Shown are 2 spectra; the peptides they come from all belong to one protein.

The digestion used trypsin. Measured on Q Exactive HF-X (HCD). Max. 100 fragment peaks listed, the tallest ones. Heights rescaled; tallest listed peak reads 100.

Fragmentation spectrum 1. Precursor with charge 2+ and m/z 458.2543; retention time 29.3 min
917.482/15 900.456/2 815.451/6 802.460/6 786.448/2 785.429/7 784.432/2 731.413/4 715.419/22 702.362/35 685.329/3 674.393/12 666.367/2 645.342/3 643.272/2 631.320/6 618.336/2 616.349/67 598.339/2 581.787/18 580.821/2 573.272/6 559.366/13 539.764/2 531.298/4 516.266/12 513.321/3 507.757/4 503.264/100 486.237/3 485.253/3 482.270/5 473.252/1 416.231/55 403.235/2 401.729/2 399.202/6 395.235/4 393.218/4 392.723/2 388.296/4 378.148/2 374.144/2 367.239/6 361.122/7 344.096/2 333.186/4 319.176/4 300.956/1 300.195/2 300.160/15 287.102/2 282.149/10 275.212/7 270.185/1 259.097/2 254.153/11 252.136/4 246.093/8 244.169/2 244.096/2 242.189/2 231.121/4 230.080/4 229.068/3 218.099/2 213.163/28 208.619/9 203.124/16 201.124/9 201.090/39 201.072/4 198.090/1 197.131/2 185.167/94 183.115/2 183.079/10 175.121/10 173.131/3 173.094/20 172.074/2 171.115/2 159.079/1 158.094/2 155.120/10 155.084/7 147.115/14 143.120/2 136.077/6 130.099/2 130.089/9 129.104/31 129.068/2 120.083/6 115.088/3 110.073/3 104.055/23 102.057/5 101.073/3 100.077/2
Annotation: 503.26 -> y5, 616.35 -> y6, 416.23 -> y4, 201.09 -> b2, 715.42 -> y7, 173.09 -> a2, 300.16 -> b3, 282.15 -> b3-H2O, 183.08 -> b2-H2O, 175.12 -> y1, 208.62 -> y4²⁺, 155.08 -> internal PG, 399.20 -> y4-NH3, 102.06 -> a1, 482.27 -> b5-H2O, 395.24 -> b4-H2O, 252.14 -> y5²⁺, 319.18 -> y3, 486.24 -> y5-NH3, 485.25 -> y5-H2O, 171.12 -> internal AV, 300.20 -> internal VIS, 143.12 -> internal AV-CO, 598.34 -> y6-H2O, 158.09 -> y1-NH3
Sequence: EAVISPGSR - 0.99
Likely co-fragmented peptide: VLGNGAVER, 2+, precursor 457.76. Ions: 213.16 -> b2, 270.19 -> b3, 403.24 -> y3, 531.30 -> y5, 645.34 -> y6, 702.36 -> y7, 815.45 -> y8

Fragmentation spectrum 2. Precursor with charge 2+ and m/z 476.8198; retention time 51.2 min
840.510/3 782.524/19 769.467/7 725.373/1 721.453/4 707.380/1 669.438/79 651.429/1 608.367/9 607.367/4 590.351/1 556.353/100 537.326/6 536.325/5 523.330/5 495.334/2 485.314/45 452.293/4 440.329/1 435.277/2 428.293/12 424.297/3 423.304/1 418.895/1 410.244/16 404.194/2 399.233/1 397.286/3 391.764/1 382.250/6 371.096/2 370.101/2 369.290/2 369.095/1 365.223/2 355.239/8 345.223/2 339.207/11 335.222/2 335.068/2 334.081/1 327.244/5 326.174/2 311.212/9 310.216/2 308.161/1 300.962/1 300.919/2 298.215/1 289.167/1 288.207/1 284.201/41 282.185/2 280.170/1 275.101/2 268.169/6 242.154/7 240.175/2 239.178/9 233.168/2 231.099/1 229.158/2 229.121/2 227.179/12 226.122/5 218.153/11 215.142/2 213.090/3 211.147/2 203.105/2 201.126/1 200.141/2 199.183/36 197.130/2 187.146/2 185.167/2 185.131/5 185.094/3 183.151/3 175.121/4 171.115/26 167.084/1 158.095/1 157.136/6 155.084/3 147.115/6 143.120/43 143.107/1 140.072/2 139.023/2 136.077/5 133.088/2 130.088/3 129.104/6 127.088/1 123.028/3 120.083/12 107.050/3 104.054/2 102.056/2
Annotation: 556.35 -> y6, 669.44 -> y7, 485.31 -> y5, 143.12 -> a2, 284.20 -> b3, 199.18 -> internal LI-CO, 171.12 -> b2, 782.52 -> y8, 428.29 -> y4, 227.18 -> internal LI, 218.15 -> y2, 339.21 -> internal IAGP, 355.24 -> internal IIAG, 242.15 -> internal IAG, 129.10 -> y1-H2O, 147.12 -> y1, 157.14 -> internal IA-CO, 268.17 -> internal GPL, 226.12 -> internal AGP, 185.13 -> internal IA, 397.29 -> b4, 155.08 -> internal GP, 130.09 -> y1-NH3, 183.15 -> internal PL-CO, 200.14 -> y2-H2O, 282.19 -> internal PLA, 369.29 -> a4, 335.22 -> y7²⁺, 211.15 -> internal PL, 298.22 -> internal IIA, 127.09 -> internal GP-CO, 391.76 -> y8²⁺, 201.13 -> y2-NH3
Sequence: GLIIAGPLAK - 0.99

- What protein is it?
  2-succinyl-5-enolpyruvyl-6-hydroxy-3-cyclohexene-1-carboxylate synthase (menD, A0AAW9JUB2, Carnobacterium maltaromaticum).

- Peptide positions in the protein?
  EAVISPGSR (26-34), GLIIAGPLAK (223-232).

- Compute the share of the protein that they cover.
  Together they cover 19 out of 579 residues (3%).